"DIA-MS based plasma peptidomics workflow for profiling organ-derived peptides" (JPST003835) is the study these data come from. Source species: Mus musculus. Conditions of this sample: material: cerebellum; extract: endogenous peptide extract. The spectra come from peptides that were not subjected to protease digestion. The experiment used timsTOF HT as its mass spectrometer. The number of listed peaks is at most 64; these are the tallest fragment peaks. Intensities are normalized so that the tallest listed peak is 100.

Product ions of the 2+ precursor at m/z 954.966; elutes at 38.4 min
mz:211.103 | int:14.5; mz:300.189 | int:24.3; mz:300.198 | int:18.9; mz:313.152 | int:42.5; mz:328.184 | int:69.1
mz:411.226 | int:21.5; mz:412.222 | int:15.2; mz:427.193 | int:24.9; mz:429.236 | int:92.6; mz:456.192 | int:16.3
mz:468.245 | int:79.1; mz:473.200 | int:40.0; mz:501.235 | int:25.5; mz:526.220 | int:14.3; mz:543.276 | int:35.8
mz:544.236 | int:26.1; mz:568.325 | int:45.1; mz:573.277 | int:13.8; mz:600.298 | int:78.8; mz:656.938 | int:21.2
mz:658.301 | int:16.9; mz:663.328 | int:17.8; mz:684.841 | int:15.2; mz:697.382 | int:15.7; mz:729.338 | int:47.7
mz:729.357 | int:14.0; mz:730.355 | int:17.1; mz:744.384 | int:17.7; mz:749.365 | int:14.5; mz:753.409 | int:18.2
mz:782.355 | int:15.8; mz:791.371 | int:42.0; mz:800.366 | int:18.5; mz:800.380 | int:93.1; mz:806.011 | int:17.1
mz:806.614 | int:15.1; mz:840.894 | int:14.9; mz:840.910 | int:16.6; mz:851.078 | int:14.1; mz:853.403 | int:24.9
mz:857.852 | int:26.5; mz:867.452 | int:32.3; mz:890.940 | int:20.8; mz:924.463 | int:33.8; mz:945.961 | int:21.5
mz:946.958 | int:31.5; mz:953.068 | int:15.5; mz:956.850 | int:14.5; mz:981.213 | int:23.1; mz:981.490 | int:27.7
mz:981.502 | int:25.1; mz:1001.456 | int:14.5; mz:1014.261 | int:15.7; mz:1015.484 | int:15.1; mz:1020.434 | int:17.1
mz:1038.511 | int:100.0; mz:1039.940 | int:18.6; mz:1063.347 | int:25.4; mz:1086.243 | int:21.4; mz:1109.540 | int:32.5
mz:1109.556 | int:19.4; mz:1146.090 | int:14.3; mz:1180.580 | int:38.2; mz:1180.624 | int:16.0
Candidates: {"[+42.0106]-SVVTGGGEAAGGGGGGGARVFF": "near certain, 99%"}
Theoretical neutral mass: 1907.9126 Da; Matched intensity: 58%; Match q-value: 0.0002; Protein match: Protein phosphatase 1 regulatory subunit 14C (Ppp1r14c, Q8R4S0); Order taken from the database: S1-V2, G16-A18
Ion assignments: 313.152 [y2] | 412.222 [y3] | 568.325 [y4] | 753.409 [y7] | 867.452 [y9] | 924.463 [y10] | 981.490 [y11] | 1038.511 [y12] | 1109.556 [y13] | 1180.580 [y14] | 791.371 [y19^2] | 840.910 [y20^2] | 328.184 [b3] | 429.236 [b4] | 543.276 [b6] | 600.298 [b7] | 729.338 [b8] | 800.380 [b9] | 749.365 [b19^2] | 411.226 [b4-H2O] | 468.245 [b5-H2O] | 782.355 [b9-H2O] | 853.403 [b10-H2O] | 300.189 [a3] | 945.961 [p-H2O^2]